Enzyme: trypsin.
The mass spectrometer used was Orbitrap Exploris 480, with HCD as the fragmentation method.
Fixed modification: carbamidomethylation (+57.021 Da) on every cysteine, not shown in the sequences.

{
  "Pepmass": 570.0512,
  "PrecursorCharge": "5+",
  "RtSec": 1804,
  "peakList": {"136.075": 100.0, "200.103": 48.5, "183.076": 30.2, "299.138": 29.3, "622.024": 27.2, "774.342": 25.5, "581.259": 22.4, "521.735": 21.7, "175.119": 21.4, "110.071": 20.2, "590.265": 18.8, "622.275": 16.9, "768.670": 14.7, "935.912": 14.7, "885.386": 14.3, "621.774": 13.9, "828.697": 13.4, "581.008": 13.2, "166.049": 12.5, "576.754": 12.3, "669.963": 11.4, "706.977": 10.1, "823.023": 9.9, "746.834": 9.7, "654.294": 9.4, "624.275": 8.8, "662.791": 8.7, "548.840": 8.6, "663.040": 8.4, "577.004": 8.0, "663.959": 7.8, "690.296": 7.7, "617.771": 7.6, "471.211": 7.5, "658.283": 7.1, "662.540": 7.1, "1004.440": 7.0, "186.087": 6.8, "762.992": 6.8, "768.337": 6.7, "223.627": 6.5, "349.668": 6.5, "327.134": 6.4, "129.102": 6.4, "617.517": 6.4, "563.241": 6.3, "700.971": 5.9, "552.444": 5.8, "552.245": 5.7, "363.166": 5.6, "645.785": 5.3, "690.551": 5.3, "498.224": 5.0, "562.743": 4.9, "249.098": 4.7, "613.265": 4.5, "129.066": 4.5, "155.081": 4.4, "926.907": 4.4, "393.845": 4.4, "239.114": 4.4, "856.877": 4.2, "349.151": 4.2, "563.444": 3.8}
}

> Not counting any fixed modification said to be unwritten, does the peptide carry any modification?
No modifications to list.

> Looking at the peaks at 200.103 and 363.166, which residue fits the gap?
Subtraction gives 163.063, which matches the residue mass of tyrosine (Y) (163.063).

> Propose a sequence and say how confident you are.
AQYYGQQHTGGYGQQHTGGEHDRDR, 0.99

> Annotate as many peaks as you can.
110.071 imm H | 136.075 imm Y | 175.119 y1 | 183.076 b2-17 | 186.087 int(GQ) | 200.103 b2 | 223.627 y3^2+ | 239.114 int(HT) | 299.138 int(YY-28) | 327.134 int(YY) | 349.151 int(YGQ) | 349.668 y5^2+ | 363.166 b3 | 393.845 y10^3+ | 471.211 y8^2+ | 498.224 y13^3+ | 521.735 y9^2+ | 581.259 y10-18^2+ | 590.265 y10^2+ | 624.275 y17^3+ | 645.785 y11-17^2+ | 654.294 y11^2+ | 669.963 y18^3+ | 746.834 y13^2+ | 774.342 y21^3+ | 828.697 y22^3+ | 856.877 y15^2+ | 885.386 y16^2+ | 926.907 y17-18^2+ | 935.912 y17^2+ | 1004.440 y18^2+

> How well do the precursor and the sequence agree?
Calc. m/z 570.0533, error -3.7 ppm.